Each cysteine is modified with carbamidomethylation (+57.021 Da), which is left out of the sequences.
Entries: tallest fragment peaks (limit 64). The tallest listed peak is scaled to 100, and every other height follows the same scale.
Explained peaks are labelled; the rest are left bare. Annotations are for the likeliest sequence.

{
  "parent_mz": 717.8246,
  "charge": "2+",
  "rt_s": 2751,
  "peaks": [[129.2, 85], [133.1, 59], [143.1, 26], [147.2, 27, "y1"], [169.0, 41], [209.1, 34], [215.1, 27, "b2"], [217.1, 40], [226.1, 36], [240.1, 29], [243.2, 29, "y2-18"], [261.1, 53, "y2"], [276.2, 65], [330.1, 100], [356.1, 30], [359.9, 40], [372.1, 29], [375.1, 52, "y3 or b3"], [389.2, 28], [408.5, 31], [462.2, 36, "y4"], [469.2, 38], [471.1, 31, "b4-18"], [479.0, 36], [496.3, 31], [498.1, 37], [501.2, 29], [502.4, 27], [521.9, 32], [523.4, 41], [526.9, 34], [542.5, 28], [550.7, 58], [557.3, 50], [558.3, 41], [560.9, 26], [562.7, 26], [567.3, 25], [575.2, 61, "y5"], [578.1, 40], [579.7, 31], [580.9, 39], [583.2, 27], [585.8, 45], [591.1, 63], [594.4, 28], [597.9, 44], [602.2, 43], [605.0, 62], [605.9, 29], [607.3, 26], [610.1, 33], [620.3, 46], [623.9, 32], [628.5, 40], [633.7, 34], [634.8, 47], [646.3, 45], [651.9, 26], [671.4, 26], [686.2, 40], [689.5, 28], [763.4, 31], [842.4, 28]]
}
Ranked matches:
- VDCNNQELSNNK 99%
Modified residues: only the fixed ones; Error: +9.8 ppm; Backbone bonds with an ion: 5 of 11; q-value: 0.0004; Protein: Trehalose synthase complex regulatory subunit TPS3 (TPS3, P38426); Location: 36-47; Neutral mass: 1433.635 Da; Stretches of unproven order: V1-D2, C3-E7, S9-N10

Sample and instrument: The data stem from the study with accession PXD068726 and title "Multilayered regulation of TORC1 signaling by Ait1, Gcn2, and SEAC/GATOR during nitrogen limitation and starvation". The material is from Saccharomyces cerevisiae. Proteolysis: trypsin. The data come from Orbitrap Fusion Lumos. Fragment tolerance: 0.5 m/z.